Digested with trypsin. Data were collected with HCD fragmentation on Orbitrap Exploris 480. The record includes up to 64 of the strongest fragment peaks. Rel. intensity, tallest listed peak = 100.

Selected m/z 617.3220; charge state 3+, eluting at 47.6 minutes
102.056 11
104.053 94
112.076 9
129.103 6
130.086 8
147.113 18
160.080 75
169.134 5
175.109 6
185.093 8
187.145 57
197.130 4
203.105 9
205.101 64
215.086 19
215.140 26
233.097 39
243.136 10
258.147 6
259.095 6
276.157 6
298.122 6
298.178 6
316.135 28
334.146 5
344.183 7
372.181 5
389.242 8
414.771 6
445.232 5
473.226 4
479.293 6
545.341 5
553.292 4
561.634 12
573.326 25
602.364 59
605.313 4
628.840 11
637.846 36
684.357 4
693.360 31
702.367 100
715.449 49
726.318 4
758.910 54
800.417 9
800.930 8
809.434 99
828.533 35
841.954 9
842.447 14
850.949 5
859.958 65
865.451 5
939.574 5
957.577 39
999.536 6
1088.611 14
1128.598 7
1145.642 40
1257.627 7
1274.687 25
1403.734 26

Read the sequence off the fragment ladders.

The precursor at m/z 617.3220, charge 3+, has a neutral mass of 1848.944 Da.

y ions read from the C-terminal end; the starting point is water plus a proton (19.018):
y1 147.113: +128.095 = K
y2 276.157: +129.044 = E
y3 389.242: +113.085 = L/I
y4 545.341: +156.099 = R
y5 602.364: +57.023 = G
y6 715.449: +113.085 = L/I
y7 828.533: +113.084 = L/I
y8 957.577: +129.044 = E
y9 1088.611: +131.034 = M
y10 1145.642: +57.031 = G
y11 1274.687: +129.045 = E
y12 1403.734: +129.047 = E
Subtracting the last y ion from MH+: 446.22 = an unresolved gap

b series from the N-terminal end, starting value H+ (1.007):
b2 233.097: +232.090 = a gap that fits M + T (order open)
b3 334.146: +101.049 = T

The complement of y 1403.734 lies 113.08 from b 334.146: L/I

Result: <232.090>TLEEGMELLGRLEK, incomplete where a mass is shown. Each L may be isoleucine.

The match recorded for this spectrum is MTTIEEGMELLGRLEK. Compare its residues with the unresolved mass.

- MT: calculated 232.088, observed 232.090
Its calculated mass is 1848.933 Da, and the precursor gives 1848.944.

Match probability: 99%
Assigned peaks: 102.056 is Imm-E | 104.053 is Imm-M | 129.103 is y1-H2O | 130.086 is y1-NH3 | 147.113 is y1 | 175.109 is int TT-CO | 185.093 is int TT-H2O | 187.145 is int TI-CO | 197.130 is int TI-H2O | 203.105 is int TT | 205.101 is a2 | 215.086 is b2-H2O | 215.140 is int TI | 233.097 is b2 | 243.136 is int IE | 258.147 is y2-H2O | 259.095 is int EE | 276.157 is y2 | 316.135 is b3-H2O | 334.146 is b3 | 344.183 is int TIE | 372.181 is int IEE | 389.242 is y3 | 414.771 is y7 2+ | 445.232 is int TTIE | 473.226 is int TIEE | 479.293 is y8 2+ | 545.341 is y4 | 573.326 is y10 2+ | 602.364 is y5 | 628.840 is y11-H2O 2+ | 637.846 is y11 2+ | 693.360 is y12-H2O 2+ | 702.367 is y12 2+ | 715.449 is y6 | 758.910 is y13 2+ | 809.434 is y14 2+ | 828.533 is y7 | 850.949 is y15-H2O 2+ | 859.958 is y15 2+ | 939.574 is y8-H2O | 957.577 is y8 | 1088.611 is y9 | 1145.642 is y10 | 1274.687 is y11 | 1403.734 is y12